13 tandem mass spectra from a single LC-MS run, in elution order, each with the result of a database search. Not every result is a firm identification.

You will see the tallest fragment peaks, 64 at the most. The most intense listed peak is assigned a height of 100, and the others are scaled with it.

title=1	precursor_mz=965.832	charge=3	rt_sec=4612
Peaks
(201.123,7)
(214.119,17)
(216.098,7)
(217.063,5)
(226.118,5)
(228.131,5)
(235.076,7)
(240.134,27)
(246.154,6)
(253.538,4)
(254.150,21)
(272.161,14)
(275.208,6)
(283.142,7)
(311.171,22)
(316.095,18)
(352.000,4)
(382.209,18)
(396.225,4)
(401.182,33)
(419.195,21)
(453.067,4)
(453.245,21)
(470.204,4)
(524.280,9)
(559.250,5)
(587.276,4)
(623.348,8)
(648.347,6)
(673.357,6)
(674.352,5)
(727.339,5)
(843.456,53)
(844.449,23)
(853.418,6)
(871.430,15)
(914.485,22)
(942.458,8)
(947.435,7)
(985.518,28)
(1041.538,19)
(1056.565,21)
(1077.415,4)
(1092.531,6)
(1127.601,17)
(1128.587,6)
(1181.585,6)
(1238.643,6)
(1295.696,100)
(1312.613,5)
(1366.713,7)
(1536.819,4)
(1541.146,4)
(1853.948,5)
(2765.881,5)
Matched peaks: 275.208 is y2+, 843.456 is y8+, 914.485 is y9+, 985.518 is y10+, 1056.565 is y11+, 1127.601 is y12+, 1295.696 is y14+, 648.347 is y14++, 1366.713 is y15+, 1853.948 is y22+, 1238.643 is y30++, 272.161 is b3+, 419.195 is b4+, 587.276 is b6+, 871.430 is b10+, 942.458 is b11+, 1041.538 is b12+, 1128.587 is b13+, 254.150 is b3-H2O+, 401.182 is b4-H2O+, 853.418 is b10-H2O+, 1181.585 is b14-H2O+, 214.119 is int AAA, 216.098 is int SAG, 217.063 is int SM[+15.9949]-H2O, 226.118 is int PAG, 228.131 is int GAV, 235.076 is int SM[+15.9949], 240.134 is int AAP, 311.171 is int AAPA, 382.209 is int PAAAA, 453.245 is int PAGGAV
Ranked matches: {"LASM[+15.9949]PAGGAVAVSAGGGSAAPAAAAAPAAAEEKK at M+1": "probable"}

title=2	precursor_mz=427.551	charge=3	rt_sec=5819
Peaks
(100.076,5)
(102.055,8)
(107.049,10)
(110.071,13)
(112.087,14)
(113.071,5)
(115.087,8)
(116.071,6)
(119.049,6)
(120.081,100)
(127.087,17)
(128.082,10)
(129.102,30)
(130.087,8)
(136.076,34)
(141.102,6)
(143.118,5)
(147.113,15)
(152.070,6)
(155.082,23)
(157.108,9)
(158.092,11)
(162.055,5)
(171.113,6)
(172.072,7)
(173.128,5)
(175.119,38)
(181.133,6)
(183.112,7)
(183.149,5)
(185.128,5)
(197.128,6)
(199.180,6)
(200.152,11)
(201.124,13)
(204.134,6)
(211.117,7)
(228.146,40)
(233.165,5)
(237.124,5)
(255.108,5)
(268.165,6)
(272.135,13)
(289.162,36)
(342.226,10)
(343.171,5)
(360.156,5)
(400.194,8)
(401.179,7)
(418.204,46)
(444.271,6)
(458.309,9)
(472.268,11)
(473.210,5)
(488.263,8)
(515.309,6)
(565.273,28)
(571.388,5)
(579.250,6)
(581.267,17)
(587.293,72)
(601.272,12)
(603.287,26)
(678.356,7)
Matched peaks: 175.119 is y1+, 289.162 is y2+, 418.204 is y3+, 565.273 is y4+, 678.356 is y5+, 228.146 is b2+, 488.263 is b4+, 603.287 is b5+, 157.108 is y1-H2O+, 158.092 is y1-NH3+, 272.135 is y2-NH3+, 400.194 is y3-H2O+, 401.179 is y3-NH3+, 211.117 is b2-NH3+, 200.152 is a2+, 102.055 is imm(E), 112.087 is imm(R-NH3), 120.081 is imm(F)
Ranked matches: {"RAP[+15.9949]FDLFENR": "favoured"}

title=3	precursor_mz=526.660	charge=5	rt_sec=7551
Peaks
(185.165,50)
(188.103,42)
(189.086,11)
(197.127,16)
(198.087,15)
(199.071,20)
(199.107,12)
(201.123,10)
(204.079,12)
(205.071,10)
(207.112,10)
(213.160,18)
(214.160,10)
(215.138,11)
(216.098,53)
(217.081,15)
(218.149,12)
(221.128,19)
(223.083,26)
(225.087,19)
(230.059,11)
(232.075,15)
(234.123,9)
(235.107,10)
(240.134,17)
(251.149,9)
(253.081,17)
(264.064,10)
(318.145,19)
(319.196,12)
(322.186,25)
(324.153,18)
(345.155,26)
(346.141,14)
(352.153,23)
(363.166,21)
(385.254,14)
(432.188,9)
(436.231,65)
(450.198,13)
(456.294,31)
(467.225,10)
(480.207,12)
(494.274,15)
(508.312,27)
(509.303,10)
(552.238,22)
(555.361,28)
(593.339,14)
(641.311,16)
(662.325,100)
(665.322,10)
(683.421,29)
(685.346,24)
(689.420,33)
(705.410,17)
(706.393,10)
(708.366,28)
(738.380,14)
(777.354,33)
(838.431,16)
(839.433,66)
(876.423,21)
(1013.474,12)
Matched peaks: 322.186 is y2+, 436.231 is y3+, 662.325 is y5+, 777.354 is y6+, 876.423 is y7+, 1013.474 is y8+
Ranked matches: {"C[+57.0215]FAQLSKLHC[+57.0215]EKLHVDPENFR at M+1": "uncertain", "C[+57.0215]FAQ[+0.9840]LSKLHC[+57.0215]EKLHVDPENFR": "outside chance"}
A deamidated peptide is hard to tell from a heavier isotope of the unmodified one.

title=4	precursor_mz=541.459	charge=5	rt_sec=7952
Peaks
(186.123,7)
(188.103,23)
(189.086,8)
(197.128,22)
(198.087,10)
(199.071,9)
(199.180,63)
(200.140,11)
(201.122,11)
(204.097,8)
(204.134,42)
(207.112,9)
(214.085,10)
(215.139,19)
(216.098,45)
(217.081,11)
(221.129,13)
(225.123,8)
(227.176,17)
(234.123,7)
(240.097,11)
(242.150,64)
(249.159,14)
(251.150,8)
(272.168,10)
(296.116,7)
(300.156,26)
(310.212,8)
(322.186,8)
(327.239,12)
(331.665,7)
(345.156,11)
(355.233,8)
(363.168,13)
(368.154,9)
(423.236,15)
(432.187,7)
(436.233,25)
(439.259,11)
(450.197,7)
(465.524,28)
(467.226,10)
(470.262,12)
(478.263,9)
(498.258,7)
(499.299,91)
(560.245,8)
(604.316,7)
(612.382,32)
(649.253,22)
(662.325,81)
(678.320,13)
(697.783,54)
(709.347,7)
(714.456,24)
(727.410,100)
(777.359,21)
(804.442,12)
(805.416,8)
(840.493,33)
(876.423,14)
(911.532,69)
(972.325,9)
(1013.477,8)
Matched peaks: 322.186 is y2+, 436.233 is y3+, 662.325 is y5+, 331.665 is y5++, 777.359 is y6+, 876.423 is y7+, 1013.477 is y8+
Ranked matches: {"GTYSK[+58.0055]LSELHC[+57.0215]DKLHVDPENFR": "outside chance", "GTYSKLSELHC[+57.0215]DK[+58.0055]LHVDPENFR": "outside chance"}
These differ only in where the modification sits.

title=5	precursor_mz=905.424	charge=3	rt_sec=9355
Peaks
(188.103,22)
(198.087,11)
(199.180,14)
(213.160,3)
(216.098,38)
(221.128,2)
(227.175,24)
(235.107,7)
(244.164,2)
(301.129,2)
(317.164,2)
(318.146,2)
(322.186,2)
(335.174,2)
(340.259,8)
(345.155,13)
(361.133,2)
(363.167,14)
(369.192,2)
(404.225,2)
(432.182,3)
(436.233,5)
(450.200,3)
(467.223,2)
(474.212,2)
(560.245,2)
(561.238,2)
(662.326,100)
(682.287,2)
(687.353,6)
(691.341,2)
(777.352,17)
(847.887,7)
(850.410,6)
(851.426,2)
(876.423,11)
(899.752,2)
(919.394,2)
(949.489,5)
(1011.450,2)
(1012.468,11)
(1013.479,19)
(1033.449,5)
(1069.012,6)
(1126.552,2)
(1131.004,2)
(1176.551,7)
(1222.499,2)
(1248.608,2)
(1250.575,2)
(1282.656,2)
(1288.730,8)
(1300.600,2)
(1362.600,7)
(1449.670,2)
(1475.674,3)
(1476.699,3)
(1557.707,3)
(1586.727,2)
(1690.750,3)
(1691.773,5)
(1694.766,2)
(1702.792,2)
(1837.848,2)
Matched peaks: 322.186 is y2+, 436.233 is y3+, 662.326 is y5+, 777.352 is y6+, 876.423 is y7+, 1013.479 is y8+, 1126.552 is y9+, 1282.656 is y10+, 1557.707 is y12+, 1694.766 is y13+, 847.887 is y13++, 1012.468 is y16++, 1069.012 is y17++, 1176.551 is y19++, 1300.600 is y21++, 216.098 is b2+, 363.167 is b3+, 450.200 is b4+, 691.341 is b6+, 198.087 is b2-H2O+, 345.155 is b3-H2O+, 432.182 is b4-H2O+, 560.245 is b5-H2O+, 561.238 is b5-NH3+, 1131.004 is b19-H2O++, 188.103 is a2+, 335.174 is a3+, 899.752 is precursor-NH3+++, 235.107 is int FS, 467.223 is int SELH
Ranked matches: {"NTFSQLSELHC[+57.0215]DK[+27.9949]LHVDPENFR": "probable"}

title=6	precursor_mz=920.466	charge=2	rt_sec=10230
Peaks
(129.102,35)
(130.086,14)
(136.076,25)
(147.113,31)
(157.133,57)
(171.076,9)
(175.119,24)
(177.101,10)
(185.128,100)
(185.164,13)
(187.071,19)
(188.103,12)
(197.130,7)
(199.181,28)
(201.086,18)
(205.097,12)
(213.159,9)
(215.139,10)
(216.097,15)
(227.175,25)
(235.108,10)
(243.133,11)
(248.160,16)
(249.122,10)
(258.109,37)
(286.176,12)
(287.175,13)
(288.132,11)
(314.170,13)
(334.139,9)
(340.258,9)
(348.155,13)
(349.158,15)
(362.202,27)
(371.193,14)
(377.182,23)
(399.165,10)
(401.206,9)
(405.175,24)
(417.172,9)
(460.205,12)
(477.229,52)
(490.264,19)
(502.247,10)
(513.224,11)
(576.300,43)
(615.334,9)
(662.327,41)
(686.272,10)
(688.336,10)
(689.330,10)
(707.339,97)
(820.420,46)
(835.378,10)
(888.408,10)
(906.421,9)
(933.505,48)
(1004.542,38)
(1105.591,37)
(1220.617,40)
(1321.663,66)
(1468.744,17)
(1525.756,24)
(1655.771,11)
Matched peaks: 147.113 is y1+, 248.160 is y2+, 362.202 is y3+, 477.229 is y4+, 576.300 is y5+, 707.339 is y6+, 820.420 is y7+, 933.505 is y8+, 1004.542 is y9+, 1105.591 is y10+, 1220.617 is y11+, 1321.663 is y12+, 1468.744 is y13+, 1525.756 is y14+, 185.128 is b2+, 314.170 is b3+, 371.193 is b4+, 835.378 is b8+, 906.421 is b9+, 129.102 is y1-H2O+, 130.086 is y1-NH3+, 460.205 is y4-NH3+, 689.330 is y6-H2O+, 888.408 is b9-H2O+, 157.133 is a2+, 286.176 is a3+, 177.101 is int GF-CO, 187.071 is int EG, 188.103 is int NT-CO, 199.181 is int LI-CO, 201.086 is int AE, 205.097 is int GF, 216.097 is int NT, 227.175 is int LI, 249.122 is int FT, 258.109 is int AEG, 334.139 is int EGF, 405.175 is int AEGF
Ranked matches: {"IAEGFTDTALIMVDNTK at M+1": "secure"}

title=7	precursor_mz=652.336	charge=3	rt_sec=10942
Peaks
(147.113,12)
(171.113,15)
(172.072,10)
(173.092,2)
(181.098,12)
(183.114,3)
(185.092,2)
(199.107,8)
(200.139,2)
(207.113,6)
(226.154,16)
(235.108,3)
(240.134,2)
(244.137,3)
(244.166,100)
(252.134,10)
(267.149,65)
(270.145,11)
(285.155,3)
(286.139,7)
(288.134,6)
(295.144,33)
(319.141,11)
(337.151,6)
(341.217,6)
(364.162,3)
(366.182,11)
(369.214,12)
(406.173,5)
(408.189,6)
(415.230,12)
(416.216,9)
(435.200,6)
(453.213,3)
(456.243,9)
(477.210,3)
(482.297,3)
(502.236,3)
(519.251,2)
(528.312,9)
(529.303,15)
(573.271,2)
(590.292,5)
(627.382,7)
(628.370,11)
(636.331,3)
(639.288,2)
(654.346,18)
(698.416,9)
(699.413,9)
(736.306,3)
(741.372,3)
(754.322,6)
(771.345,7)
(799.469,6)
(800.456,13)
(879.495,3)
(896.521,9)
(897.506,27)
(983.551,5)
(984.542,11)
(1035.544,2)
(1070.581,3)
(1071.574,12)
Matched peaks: 147.113 is y1+, 244.166 is y2+, 416.216 is y4+, 529.303 is y5+, 628.370 is y6+, 699.413 is y7+, 800.456 is y8+, 897.506 is y9+, 984.542 is y10+, 1071.574 is y11+, 295.144 is b2+, 366.182 is b3+, 453.213 is b4+, 771.345 is b7+, 226.154 is y2-H2O+, 879.495 is y9-H2O+, 435.200 is b4-H2O+, 639.288 is b6-H2O+, 754.322 is b7-NH3+, 267.149 is a2+, 171.113 is int AV, 172.072 is int GN, 173.092 is int TA, 181.098 is int PT-H2O, 185.092 is int SP, 199.107 is int PT, 207.113 is int SF-CO, 235.108 is int SF, 252.134 is int PTA-H2O, 270.145 is int PTA, 285.155 is int GNL, 286.139 is int SPT, 319.141 is int FGN, 341.217 is int AVLG, 369.214 is int PTAV, 406.173 is int SFGN, 482.297 is int PTAVL
Ranked matches: {"FFASFGNLSSPTAVLGN[+0.9840]PK": "probable"}

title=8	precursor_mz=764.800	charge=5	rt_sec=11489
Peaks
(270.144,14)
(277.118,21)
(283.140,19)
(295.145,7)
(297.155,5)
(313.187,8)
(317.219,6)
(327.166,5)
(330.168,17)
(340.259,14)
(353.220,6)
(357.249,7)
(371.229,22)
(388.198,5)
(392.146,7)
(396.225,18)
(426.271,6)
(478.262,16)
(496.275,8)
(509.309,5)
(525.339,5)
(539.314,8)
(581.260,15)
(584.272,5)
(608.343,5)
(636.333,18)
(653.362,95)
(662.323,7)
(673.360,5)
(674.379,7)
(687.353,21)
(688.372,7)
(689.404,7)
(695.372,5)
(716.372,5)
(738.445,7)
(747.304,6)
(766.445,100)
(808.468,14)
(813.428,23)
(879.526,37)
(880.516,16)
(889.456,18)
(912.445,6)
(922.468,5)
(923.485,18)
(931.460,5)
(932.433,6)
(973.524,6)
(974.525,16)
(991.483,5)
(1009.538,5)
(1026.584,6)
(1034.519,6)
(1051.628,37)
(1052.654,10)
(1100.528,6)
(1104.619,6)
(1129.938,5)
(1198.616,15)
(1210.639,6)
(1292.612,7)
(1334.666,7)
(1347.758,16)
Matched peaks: 357.249 is y3+, 1051.628 is y9+, 1347.758 is y12+, 1009.538 is y18++, 673.360 is y18+++, 931.460 is y24+++, 371.229 is b3+, 539.314 is b5+, 653.362 is b6+, 766.445 is b7+, 879.526 is b8+, 1026.584 is b9+, 353.220 is b3-H2O+, 636.333 is b6-NH3+, 738.445 is a7+, 270.144 is int APT, 277.118 is int FE, 283.140 is int PAN, 297.155 is int PQA, 392.146 is int FED, 396.225 is int IPAN, 509.309 is int PANII
Ranked matches: {"KEIPANIIFEDEQC[+57.0215]LAFHDISPQAPTHFLVIPK at M+2": "probable"}

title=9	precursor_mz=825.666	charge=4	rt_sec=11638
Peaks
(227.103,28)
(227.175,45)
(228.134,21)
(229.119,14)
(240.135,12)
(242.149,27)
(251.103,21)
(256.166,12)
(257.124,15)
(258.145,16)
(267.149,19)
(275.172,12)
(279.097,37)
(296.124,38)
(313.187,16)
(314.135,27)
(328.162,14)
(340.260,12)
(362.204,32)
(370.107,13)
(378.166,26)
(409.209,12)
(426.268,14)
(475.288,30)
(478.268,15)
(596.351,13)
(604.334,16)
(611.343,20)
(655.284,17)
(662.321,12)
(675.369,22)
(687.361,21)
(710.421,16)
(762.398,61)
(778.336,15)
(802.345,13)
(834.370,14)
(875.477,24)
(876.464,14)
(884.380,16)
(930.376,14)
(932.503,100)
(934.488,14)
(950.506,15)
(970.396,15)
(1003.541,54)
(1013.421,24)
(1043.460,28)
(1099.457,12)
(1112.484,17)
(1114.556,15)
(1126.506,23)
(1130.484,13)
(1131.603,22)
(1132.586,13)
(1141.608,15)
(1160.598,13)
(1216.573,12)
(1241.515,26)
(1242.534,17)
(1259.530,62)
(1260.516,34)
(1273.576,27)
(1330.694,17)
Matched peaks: 275.172 is y2+, 362.204 is y3+, 475.288 is y4+, 604.334 is y5+, 675.369 is y6+, 762.398 is y7+, 875.477 is y8+, 932.503 is y9+, 1003.541 is y10+, 1131.603 is y11+, 1330.694 is y13+, 930.376 is b7+, 1043.460 is b8+, 1130.484 is b9+, 1259.530 is b10+, 258.145 is y2-NH3+, 1112.484 is b9-H2O+, 1241.515 is b10-H2O+, 834.370 is b14-H2O++, 227.103 is int Q[+0.9840]P, 227.175 is int IL, 229.119 is int DI, 242.149 is int AVA, 257.124 is int QQ, 296.124 is int SQ[+0.9840]P-H2O, 314.135 is int SQ[+0.9840]P, 328.162 is int AQQ, 611.343 is int PESILA
Ranked matches: {"FWSQHEDISQ[+0.9840]PESILAVAQQAGLSAELSQK at M+1": "uncertain", "FWSQHEDISQPESILAVAQQAGLSAELSQK at M+2": "uncertain"}
A deamidated peptide is hard to tell from a heavier isotope of the unmodified one.

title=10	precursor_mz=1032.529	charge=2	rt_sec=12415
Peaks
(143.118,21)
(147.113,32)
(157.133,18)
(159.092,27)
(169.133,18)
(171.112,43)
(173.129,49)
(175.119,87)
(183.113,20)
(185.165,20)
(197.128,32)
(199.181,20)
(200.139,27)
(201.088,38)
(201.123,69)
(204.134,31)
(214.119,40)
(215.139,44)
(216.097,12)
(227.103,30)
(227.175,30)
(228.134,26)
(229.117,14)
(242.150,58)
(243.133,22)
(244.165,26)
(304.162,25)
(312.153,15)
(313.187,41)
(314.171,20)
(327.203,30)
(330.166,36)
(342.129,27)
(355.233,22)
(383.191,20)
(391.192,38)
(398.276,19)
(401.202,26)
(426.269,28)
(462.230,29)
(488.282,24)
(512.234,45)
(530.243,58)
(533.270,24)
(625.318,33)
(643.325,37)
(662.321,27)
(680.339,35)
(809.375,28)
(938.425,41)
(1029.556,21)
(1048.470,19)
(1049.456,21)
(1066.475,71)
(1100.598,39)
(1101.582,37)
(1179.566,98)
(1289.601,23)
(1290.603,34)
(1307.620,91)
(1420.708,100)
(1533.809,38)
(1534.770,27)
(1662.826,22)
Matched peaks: 175.119 is y1+, 304.162 is y2+, 391.192 is y3+, 462.230 is y4+, 533.270 is y5+, 680.339 is y6+, 809.375 is y7+, 938.425 is y8+, 1066.475 is y9+, 1179.566 is y10+, 1307.620 is y11+, 1420.708 is y12+, 1533.809 is y13+, 1662.826 is y14+, 201.123 is b2+, 330.166 is b3+, 401.202 is b4+, 530.243 is b5+, 643.325 is b6+, 662.321 is y6-H2O+, 1048.470 is y9-H2O+, 1049.456 is y9-NH3+, 1289.601 is y11-H2O+, 1290.603 is y11-NH3+, 183.113 is b2-H2O+, 312.153 is b3-H2O+, 383.191 is b4-H2O+, 512.234 is b5-H2O+, 625.318 is b6-H2O+, 173.129 is a2+, 199.181 is int IL-CO, 201.088 is int EA, 215.139 is int LE-CO, 227.175 is int IL, 242.150 is int LQ, 243.133 is int LE, 314.171 is int LEA, 355.233 is int ILQ
Ranked matches: {"SLEAEILQLQEEFAASER at M+1": "probable"}

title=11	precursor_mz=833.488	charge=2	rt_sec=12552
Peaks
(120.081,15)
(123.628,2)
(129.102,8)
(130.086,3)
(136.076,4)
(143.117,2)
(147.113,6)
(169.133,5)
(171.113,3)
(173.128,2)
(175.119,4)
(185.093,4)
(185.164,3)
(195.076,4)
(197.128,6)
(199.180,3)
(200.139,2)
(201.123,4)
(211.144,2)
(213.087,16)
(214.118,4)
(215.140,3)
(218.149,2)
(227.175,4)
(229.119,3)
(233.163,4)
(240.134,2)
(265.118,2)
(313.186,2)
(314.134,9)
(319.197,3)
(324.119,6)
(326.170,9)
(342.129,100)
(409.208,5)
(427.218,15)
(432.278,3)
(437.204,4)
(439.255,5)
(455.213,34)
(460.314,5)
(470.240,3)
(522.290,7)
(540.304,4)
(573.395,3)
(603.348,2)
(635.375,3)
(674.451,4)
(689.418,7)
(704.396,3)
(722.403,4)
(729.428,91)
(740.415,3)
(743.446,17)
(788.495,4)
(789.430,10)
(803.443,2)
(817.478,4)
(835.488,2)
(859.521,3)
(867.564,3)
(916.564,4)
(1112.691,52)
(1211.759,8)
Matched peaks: 147.113 is y1+, 460.314 is y4+, 573.395 is y5+, 916.564 is y8+, 1112.691 is y10+, 1211.759 is y11+, 213.087 is b2+, 342.129 is b3+, 455.213 is b4+, 129.102 is y1-H2O+, 130.086 is y1-NH3+, 195.076 is b2-H2O+, 324.119 is b3-H2O+, 437.204 is b4-H2O+, 185.093 is a2+, 314.134 is a3+, 427.218 is a4+, 169.133 is int VP-CO, 173.128 is int IS-CO, 197.128 is int VP, 199.180 is int LL-CO, 201.123 is int IS, 215.140 is int IT, 227.175 is int LL, 229.119 is int VE, 326.170 is int PVE, 439.255 is int EIVP, 540.304 is int PVEIT
Ranked matches: {"[+26.0157]-EGEIVPVEITISLLK": "probable"}

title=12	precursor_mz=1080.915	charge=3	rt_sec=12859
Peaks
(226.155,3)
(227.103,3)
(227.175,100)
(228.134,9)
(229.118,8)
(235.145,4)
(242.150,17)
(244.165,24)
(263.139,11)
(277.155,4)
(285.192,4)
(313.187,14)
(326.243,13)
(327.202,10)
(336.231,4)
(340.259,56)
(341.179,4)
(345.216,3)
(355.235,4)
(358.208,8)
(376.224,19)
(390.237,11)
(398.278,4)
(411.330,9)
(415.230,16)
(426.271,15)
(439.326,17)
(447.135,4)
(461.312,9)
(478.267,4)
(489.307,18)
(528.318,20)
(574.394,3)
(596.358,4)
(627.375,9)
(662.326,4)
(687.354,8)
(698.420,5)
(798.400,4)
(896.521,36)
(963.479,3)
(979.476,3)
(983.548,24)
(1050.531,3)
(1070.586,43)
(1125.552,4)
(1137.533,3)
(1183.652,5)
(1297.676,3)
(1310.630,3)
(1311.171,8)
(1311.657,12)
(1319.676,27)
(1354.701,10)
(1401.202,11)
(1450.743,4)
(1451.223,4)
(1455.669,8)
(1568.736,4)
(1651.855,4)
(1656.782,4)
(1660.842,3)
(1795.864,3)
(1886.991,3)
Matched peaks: 244.165 is y2+, 358.208 is y3+, 415.230 is y4+, 528.318 is y5+, 227.175 is b2+, 340.259 is b3+, 439.326 is b4+, 226.155 is y2-H2O+, 341.179 is y3-NH3+, 411.330 is a4+, 326.243 is int LIV, 355.235 is int ALLG, 376.224 is int IVY, 489.307 is int LIVY
Ranked matches: {"LLIVYPWTQRFFASFGN[+0.9840]LSSPTALLGNPK at M+2": "favoured", "LLIVYPWTQ[+0.9840]RFFASFGNLSSPTALLGNPK at M+2": "outside chance", "LLIVYPWTQRFFASFGNLSSPTALLGNPK at M+3": "outside chance"}
A deamidated peptide is hard to tell from a heavier isotope of the unmodified one.

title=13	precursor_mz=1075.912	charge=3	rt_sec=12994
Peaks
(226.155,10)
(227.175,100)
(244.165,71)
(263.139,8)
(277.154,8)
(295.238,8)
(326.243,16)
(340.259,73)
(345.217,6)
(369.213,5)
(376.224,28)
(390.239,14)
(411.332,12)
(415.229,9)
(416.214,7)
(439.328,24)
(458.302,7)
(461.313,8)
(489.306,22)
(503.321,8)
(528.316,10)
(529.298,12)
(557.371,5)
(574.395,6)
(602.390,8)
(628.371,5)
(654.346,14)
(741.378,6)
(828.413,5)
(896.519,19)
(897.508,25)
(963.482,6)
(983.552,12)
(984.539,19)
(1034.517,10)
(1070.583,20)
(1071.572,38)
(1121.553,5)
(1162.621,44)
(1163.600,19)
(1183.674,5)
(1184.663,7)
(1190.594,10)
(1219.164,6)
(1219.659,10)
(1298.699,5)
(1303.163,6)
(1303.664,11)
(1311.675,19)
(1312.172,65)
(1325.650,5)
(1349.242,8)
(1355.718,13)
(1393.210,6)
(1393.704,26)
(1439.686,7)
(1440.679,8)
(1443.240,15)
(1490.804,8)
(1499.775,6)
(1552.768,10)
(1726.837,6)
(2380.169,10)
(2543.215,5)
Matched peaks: 244.165 is y2+, 416.214 is y4+, 529.298 is y5+, 628.371 is y6+, 897.508 is y9+, 984.539 is y10+, 1071.572 is y11+, 1184.663 is y12+, 1298.699 is y13+, 1355.718 is y14+, 1312.172 is y24++, 1393.704 is y25++, 1443.240 is y26++, 1499.775 is y27++, 227.175 is b2+, 340.259 is b3+, 439.328 is b4+, 602.390 is b5+, 226.155 is y2-H2O+, 1303.163 is y24-H2O++, 1303.664 is y24-NH3++, 411.332 is a4+, 574.395 is a5+, 263.139 is int VY, 326.243 is int LIV, 369.213 is int PTAV, 376.224 is int IVY, 489.306 is int LIVY
Ranked matches: {"LLIVYPWTQRFFASFGNLSSPTAVLGN[+0.9840]PK at M+1": "probable"}

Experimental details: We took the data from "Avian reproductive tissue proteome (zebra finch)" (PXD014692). organism=Taeniopygia guttata. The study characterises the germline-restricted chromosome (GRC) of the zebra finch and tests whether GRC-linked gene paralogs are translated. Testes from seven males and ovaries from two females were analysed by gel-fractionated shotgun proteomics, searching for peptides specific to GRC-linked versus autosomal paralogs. Experimental condition: run type: fraction series; extract: RIPA buffer protein extract, SDS-PAGE in-gel tryptic digest. Enzymatic digestion was performed using trypsin. The spectra come from Q Exactive, and fragmentation was by HCD.